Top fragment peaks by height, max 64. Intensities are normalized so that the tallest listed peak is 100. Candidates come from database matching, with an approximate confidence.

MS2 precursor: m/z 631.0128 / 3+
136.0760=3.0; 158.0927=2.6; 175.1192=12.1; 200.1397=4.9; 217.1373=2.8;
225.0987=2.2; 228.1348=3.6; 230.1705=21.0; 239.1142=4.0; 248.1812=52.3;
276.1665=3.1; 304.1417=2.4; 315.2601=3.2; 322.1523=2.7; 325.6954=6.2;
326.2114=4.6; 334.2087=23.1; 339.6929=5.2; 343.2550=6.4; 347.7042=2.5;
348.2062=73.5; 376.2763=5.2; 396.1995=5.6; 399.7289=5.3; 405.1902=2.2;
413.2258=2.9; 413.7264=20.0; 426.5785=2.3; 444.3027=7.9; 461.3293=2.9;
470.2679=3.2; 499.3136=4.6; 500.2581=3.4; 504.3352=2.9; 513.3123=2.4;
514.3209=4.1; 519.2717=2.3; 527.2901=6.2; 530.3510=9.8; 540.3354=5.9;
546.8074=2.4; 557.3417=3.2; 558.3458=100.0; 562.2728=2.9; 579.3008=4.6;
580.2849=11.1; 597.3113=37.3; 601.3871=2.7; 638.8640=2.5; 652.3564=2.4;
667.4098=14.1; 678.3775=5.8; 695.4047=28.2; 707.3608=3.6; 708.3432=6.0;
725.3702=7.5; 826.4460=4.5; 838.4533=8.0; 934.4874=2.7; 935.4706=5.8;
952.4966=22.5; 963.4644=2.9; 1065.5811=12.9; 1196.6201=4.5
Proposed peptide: [TMT6plex]-LTNHMINLQPSHTR (confidence 0.99)
Modified residues: a TMT 6/10/11-plex tag on the N-terminus
Chemical formula: C78[13C]4H136N25[15N]O23S
Intensity explained: 77%
Observed mass: 1890.017 Da
Order not fixed by the main ion series: none
What each peak is:
  175.12 y1
  276.17 y2
  413.23 y3
  500.26 y4
  597.31 y5
  725.37 y6
  838.45 y7
  952.50 y8
  1065.58 y9
  1196.62 y10
  343.26 b1
  444.30 b2
  558.35 b3
  695.40 b4
  348.21 b4^2
  826.45 b5
  413.73 b5^2
  470.27 b6^2
  527.29 b7^2
  158.09 y1-NH3
  396.20 y3-NH3
  579.30 y5-H2O
  580.28 y5-NH3
  707.36 y6-H2O
  708.34 y6-NH3
  934.49 y8-H2O
  935.47 y8-NH3
  540.34 b3-H2O
  678.38 b4-NH3
  339.69 b4-NH3^2
  315.26 a1
  530.35 a3
  667.41 a4
  200.14 internal IN-CO
  225.10 internal SH
  228.13 internal IN
  239.11 internal HT
  304.14 internal PSH-H2O
  322.15 internal PSH
  230.17 cleaved tag

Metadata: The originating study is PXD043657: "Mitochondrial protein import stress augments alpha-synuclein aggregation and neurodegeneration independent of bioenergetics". Organism of origin: Mus musculus. Conditions of this sample: material: spinal cord, Triton X-100 insoluble fraction; extract: 0.5% Triton X-100 insoluble fraction. The digesting enzyme was trypsin. Instrument = Orbitrap Fusion Lumos.